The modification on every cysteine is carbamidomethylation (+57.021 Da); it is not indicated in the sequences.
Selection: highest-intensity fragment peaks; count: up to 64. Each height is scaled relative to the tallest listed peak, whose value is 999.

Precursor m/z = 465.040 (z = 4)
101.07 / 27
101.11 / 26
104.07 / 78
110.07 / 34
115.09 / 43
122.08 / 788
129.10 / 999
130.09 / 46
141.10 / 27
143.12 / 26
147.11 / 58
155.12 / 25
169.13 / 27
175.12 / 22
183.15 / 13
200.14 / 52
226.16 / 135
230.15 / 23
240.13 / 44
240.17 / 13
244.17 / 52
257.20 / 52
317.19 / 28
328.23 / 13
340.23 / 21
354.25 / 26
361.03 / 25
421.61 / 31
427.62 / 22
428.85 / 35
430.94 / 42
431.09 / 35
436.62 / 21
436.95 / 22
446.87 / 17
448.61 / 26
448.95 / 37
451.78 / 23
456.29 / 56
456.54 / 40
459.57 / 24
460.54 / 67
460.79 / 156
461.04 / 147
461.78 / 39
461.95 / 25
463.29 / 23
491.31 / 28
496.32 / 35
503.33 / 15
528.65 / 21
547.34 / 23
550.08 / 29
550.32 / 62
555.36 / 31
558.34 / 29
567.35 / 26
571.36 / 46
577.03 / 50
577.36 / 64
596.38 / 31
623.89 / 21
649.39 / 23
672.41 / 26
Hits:
#1 KKKEPIEKKVVSSKTK - 0.90
PTMs: none; Formula: C83H153N23O24; Calculated monoisotopic mass: 1856.1459 Da; Share of listed intensity explained: 51%; Bond coverage: 11 of 15; Protein match: Nucleolar RNA helicase 2 (DDX21, Q9NR30); Observed mass: 1856.131 Da; Order not shown by the fragments: K3-E4, E7-K8, S13-T15
Matched peaks: y1 (147.11), y4 (463.29), y5 (550.32), y6 (649.39), y10^2 (567.35), y11^2 (623.89), y12^2 (672.41), y12^3 (448.61), y15^3 (577.03), b2 (257.20), b2^2 (129.10), b8^2 (491.31), b9^2 (555.36), b11^3 (436.62), y1-17 (130.09), y2-18 (230.15), y10-18^2 (558.34), b2-17 (240.17), b4-18 (496.32), b10-17^2 (596.38), a1 (101.11), precursor-18^4 (460.54), precursor-17^4 (460.79), b11^3 M+1 (436.95), y12^3 M+1 (448.95), precursor-17^4 M+1 (461.04), y15^3 M+1 (577.36)

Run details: Species: Homo sapiens. Experimental condition: strain: K562; material: nuclear fraction; extract: total protein; method: nanoLC-MS/MS Q Exactive Plus, data-dependent; fraction: unfractionated. For digestion, trypsin was used. The experiment used HCD for fragmentation.